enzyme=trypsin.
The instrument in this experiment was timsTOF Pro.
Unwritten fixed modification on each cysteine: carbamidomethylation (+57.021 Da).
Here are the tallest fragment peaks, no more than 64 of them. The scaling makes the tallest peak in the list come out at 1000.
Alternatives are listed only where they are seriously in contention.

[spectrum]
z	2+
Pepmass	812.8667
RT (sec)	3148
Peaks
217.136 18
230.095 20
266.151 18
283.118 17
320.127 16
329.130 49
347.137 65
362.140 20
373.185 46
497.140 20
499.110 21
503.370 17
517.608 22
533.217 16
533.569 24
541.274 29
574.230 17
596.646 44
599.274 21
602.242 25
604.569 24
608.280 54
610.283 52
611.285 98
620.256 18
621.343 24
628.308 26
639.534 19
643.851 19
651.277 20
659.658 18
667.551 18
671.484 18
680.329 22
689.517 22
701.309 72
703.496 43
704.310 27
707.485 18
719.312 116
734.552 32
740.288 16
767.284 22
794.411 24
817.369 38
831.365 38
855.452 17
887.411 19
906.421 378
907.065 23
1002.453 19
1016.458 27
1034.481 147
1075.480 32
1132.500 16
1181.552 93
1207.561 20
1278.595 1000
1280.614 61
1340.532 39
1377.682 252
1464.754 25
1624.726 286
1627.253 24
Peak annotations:
| m/z | ion |
|---|---|
| 610.283 | y6 |
| 906.421 | y9 |
| 1034.481 | y10 |
| 1181.552 | y11 |
| 1278.595 | y12 |
| 1377.682 | y13 |
| 347.137 | b3 |
| 719.312 | b6 |
| 887.411 | b8 |
| 1016.458 | y10-H2O |
| 680.329 | y13-H2O^2+ |
| 329.130 | b3-H2O |
| 701.309 | b6-H2O |
| 1624.726 | p |
| 373.185 | int PFQ |
| 541.274 | int PFQPA |
Peptide: CSVPFQPAQFGSDGK (confidence 99%)
PTMs: only the fixed ones
Formula: C71H105N19O23S
Error: -10.0 ppm
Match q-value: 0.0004
Precursor neutral mass: 1623.719 Da